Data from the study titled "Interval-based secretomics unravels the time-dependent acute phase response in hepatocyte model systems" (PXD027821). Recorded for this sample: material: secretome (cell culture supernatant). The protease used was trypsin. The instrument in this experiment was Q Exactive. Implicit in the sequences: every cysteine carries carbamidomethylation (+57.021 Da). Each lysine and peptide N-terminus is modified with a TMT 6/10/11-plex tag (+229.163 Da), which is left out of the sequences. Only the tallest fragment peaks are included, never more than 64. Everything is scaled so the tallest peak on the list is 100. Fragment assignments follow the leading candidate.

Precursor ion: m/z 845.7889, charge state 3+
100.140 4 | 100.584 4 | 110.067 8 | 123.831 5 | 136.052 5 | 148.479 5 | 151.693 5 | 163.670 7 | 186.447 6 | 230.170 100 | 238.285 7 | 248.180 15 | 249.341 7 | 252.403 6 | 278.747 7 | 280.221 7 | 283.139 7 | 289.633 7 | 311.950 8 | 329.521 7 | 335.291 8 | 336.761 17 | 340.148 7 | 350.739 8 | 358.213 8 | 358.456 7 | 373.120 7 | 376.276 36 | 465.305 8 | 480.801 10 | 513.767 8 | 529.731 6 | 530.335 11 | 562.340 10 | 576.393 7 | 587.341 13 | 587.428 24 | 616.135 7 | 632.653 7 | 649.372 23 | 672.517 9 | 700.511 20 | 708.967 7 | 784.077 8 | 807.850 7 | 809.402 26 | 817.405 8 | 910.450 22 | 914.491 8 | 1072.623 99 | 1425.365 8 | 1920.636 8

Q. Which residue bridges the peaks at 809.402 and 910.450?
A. The interval measures 101.048 and matches threonine (T), residue mass 101.048.

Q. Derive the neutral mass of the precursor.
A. Evaluating 3 × (m/z − 1.00728) gives 2534.345 Da.

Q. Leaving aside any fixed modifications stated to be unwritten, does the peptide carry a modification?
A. No, none.

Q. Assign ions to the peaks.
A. 376.28 (y1), 562.34 (y3), 649.37 (y4), 809.40 (y5), 910.45 (y6), 587.43 (b1), 700.51 (b2), 1072.62 (b5), 587.34 (b6^2), 672.52 (a2), 283.14 (internal-PGQ), 373.12 (internal-PCD), 230.17 (intact tag)

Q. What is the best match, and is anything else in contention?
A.
#1 KLPCDTPGQGLTCSGEK [confident, 99%]

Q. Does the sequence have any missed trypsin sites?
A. 1 missed, following K1.

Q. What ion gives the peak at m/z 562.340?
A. You are looking at y3 at m/z 562.340, which corresponds to the last 3 residues (GEK), charge 1+.

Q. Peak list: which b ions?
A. b1, b2, b5 and b6.

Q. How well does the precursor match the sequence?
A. m/z (calc) = 845.7887; error = +0.3 ppm.